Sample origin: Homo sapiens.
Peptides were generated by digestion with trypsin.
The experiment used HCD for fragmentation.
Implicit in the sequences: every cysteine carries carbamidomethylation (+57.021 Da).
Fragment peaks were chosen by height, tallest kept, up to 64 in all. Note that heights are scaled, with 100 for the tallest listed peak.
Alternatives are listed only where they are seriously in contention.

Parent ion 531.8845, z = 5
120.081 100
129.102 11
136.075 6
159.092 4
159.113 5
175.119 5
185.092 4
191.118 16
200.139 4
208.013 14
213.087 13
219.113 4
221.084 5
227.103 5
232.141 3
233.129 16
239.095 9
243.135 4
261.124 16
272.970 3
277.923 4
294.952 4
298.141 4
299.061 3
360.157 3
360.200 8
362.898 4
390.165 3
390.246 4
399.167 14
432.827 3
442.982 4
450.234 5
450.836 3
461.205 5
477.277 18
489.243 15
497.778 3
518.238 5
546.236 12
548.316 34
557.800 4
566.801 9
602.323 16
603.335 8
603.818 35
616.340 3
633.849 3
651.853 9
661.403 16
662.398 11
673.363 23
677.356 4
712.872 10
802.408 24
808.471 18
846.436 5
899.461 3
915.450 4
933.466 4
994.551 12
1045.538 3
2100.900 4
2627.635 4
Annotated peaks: [(175.119, "y1"), (390.246, "y3"), (477.277, "y4"), (548.316, "y5"), (661.403, "y6"), (808.471, "y7"), (994.551, "y8"), (497.778, "y8^2"), (603.818, "y10^2"), (677.356, "y11^2"), (712.872, "y12^2"), (200.139, "b2"), (566.801, "b11^2"), (616.340, "b12^2"), (651.853, "b13^2"), (557.800, "b11-H2O^2"), (1045.538, "b19-H2O^2"), (185.092, "internal-PD-CO"), (191.118, "internal-AF-CO"), (213.087, "internal-PD"), (219.113, "internal-AF"), (243.135, "internal-LE"), (360.157, "internal-FPD"), (399.167, "internal-PDW"), (546.236, "internal-FPDW"), (120.081, "imm. F"), (159.092, "imm. W")]
Match: AKTGRTSTLESVAFPDWFIASSKR [99%]
Modifications: none; Chemical formula: C119H187N33O36; Precursor error: +1.7 ppm; Cleavages seen: 12 of 23; From protein: Interleukin-36 gamma (IL36G, Q9NZH8); Protein's organism: Homo sapiens
Another precursor seems to contribute: YPEALEQGR [z=2] - y2 232.141, b2 261.124, y3 360.200, b3 390.165, b4 461.205, y4 489.243, y5 602.323, y6 673.363, y7 802.408, y8 899.461